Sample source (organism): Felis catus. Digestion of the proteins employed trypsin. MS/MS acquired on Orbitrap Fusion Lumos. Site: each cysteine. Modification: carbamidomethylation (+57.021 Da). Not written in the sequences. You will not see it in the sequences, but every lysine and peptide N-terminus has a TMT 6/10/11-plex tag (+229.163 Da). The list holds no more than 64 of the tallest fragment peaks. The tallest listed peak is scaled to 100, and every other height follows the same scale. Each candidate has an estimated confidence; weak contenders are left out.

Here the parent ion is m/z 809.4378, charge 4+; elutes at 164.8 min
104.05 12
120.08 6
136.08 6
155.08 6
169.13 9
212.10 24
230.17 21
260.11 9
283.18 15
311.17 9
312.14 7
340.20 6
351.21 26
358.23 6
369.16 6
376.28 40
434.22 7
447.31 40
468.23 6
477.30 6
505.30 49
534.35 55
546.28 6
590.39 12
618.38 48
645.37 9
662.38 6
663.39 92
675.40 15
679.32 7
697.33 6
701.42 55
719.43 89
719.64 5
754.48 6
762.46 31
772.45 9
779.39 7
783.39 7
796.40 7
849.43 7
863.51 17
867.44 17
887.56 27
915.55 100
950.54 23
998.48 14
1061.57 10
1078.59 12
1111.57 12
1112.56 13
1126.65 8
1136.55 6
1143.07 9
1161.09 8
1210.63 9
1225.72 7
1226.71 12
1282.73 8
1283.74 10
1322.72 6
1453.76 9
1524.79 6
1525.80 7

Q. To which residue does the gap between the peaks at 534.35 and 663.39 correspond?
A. The interval measures 129.04 and matches glutamate (E), residue mass 129.04.

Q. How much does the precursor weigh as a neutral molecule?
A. Take the m/z, subtract 1.00728, multiply what remains by 4, and you get 3233.722 Da.

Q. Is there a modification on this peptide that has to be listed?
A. No, there is none to report.

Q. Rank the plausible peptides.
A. AGFITPVPGGVGPMTVAMLMQSTVESAK [firm]

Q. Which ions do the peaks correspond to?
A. y1 +K (376.28), y2 +A (447.31), y3 +S (534.35), y4 +E (663.39), y5 +V (762.46), y6 +T (863.51), y7 +S (950.54), y8 +Q (1078.59), y10 +LM (1322.72), y11 +M (1453.76), y12 +A (1524.79), b2 +AG (358.23), b3 +F (505.30), b4 +I (618.38), b5 +T (719.43), b7 +PV (915.55), b10 +PGG (1126.65), b11 +V (1225.72), b12 +G (1282.73), y4-H2O (645.37), y8-NH3 (1061.57), b5-H2O (701.42), a3 (477.30), a4 (590.39), a7 (887.56), PG internal (155.08), PGG internal (212.10), MQ internal (260.11), VPGG internal (311.17), immonium M (104.05), immonium F (120.08), whole tag (230.17), b12 13C (1283.74), y12 13C (1525.80)

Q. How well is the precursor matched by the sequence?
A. The error is -1.5 ppm relative to the theoretical m/z of 809.4390.

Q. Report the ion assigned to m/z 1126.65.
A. Identity of m/z 1126.65: b10 - the first 10 residues (AGFITPVPGG), charge 1+.